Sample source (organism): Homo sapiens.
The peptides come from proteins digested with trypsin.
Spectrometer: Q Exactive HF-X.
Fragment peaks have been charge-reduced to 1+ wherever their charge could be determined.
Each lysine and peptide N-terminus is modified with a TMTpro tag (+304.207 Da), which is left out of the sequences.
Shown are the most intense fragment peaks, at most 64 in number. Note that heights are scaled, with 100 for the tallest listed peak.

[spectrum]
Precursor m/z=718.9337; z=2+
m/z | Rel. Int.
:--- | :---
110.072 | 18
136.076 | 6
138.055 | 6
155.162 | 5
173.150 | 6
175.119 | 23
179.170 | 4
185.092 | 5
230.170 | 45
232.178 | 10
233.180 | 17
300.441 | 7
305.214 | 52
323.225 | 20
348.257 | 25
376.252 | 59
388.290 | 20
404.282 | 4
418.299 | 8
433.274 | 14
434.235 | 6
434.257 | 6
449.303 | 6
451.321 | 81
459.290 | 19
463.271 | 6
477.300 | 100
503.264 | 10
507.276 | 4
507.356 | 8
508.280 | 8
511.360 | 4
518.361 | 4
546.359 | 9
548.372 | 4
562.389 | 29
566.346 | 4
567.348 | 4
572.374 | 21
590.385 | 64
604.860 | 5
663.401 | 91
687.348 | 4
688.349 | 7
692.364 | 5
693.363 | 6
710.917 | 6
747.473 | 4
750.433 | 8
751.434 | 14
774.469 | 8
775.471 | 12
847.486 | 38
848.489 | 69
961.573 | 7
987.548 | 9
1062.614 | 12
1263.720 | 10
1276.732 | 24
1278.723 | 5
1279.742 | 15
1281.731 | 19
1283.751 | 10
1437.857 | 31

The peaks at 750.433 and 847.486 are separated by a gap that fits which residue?
Peak-to-peak difference 97.053; matches proline (P), residue mass 97.053.

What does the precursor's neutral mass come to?
1435.853 Da; that is (m/z − 1.00728) times 2.

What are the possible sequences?
ATLPSPDK (prob. 0.99)

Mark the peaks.
477.300 → b2
663.401 → y3
451.321 → y1
590.385 → b3
376.252 → b1
305.214 → cleaved tag
847.486 → y5
562.389 → a3
348.257 → a1
572.374 → b3-18
459.290 → b2-18
750.433 → y4
774.469 → b5
449.303 → a2
185.092 → internal PS
566.346 → y2